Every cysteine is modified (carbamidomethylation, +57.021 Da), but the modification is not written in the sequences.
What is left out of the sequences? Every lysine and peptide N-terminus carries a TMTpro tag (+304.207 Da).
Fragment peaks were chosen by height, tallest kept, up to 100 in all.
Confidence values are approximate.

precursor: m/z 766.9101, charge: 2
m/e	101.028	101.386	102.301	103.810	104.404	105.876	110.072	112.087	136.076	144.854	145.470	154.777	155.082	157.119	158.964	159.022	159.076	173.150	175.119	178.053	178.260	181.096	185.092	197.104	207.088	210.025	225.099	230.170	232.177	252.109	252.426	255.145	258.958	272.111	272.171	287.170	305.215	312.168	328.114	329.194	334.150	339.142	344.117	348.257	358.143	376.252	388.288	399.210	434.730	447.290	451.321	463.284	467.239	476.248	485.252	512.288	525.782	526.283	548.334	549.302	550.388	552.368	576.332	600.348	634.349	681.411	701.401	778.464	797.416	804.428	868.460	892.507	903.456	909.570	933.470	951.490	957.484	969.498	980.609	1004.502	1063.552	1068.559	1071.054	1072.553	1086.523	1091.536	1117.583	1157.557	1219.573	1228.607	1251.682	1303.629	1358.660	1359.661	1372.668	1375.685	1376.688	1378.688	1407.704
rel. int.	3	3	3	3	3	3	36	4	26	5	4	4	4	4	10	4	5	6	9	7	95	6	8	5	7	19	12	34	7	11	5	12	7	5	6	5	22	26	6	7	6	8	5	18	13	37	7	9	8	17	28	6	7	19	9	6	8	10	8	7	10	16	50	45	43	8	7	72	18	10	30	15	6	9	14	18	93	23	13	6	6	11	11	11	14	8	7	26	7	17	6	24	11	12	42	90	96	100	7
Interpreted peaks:
112.087,immonium R-NH3
175.119,y1
255.145,y2-NH3
272.171,y2
305.215,cleaved tag
312.168,y3-NH3
329.194,y3
348.257,a1
358.143,EPM internal
376.252,b1
447.290,b2
512.288,y5-NH3
548.334,a3
576.332,b3
600.348,y6
804.428,b5
933.470,b6
957.484,y9
1004.502,b7
1086.523,y10
1091.536,b8
1157.557,y11
Ranked matches:
- AAEPMEASLGPR - 0.99
Modified residues: only the fixed ones
Formula: C59[13C]7H110N16[15N]2O21S
Calculated monoisotopic mass: 1531.7989 Da
Precursor mass error: +4.4 ppm
Bond coverage: 10 of 11
Protein match: Thioredoxin domain-containing protein 15 (Txndc15, Q6P6J9)
Position in protein: 62-73
Precursor neutral mass: 1531.806 Da
Looks chimeric with: ASGNYATVISHNPETK, charge 3, m/z 766.42; its peaks: y1 451.321, b2 463.284, y2 552.368, b4 634.349, y3 681.411, y4 778.464, b5 797.416, y5 892.507, b7 969.498, b8 1068.559

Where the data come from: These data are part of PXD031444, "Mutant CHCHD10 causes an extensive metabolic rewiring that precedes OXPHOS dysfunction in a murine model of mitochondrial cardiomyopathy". The sample originates from Mus musculus. The sample: material: heart. Digest: trypsin. MS instrument: Orbitrap Fusion Lumos | fragmentation: HCD.